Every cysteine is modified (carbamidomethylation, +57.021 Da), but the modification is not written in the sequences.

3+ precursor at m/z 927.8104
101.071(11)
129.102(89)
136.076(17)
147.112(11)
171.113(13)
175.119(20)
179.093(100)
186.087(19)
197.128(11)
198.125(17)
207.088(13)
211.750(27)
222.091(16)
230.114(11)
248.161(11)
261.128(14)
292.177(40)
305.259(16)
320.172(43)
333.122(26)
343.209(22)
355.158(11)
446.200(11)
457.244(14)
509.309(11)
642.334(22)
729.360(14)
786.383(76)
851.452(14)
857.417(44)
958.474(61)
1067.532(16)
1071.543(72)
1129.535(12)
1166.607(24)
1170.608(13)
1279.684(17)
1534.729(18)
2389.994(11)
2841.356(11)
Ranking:
#1 (+42.01)-AGVKPEQVSEVIM(+15.99)GQVLTAGSGQNPAR - 0.50
Precursor neutral mass: 2780.409 Da
Peak labels: 175.12 -> y1 +R; 343.21 -> y3 +PA; 457.24 -> y4 +N; 642.33 -> y6 +GQ; 729.36 -> y7 +S; 786.38 -> y8 +G; 857.42 -> y9 +A; 958.47 -> y10 +T; 1071.54 -> y11 +L; 1170.61 -> y12 +V; 851.45 -> b8; 1067.53 -> b10 +SE; 1166.61 -> b11 +V; 1279.68 -> b12 +I; 186.09 -> int GQ; 230.11 -> int TAG; 261.13 -> int IM(+15.99); 333.12 -> int M(+15.99)GQ; 355.16 -> int PEQ; 101.07 -> immonium Q

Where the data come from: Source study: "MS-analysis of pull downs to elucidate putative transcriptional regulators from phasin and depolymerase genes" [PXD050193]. Sample source (organism): Cupriavidus necator H16. Sample details: strain: Re2058/pCB113 (derived from H16); material: promoter pull-down eluate from crude protein extract; medium: mineral salts medium with canola oil and urea; treatment: promoter DNA pull-down. The protein sample was treated with trypsin for digestion. Tandem mass spectra were obtained on Q Exactive HF. Processing: isotope clusters collapsed and converted to charge 1; other peaks left as measured.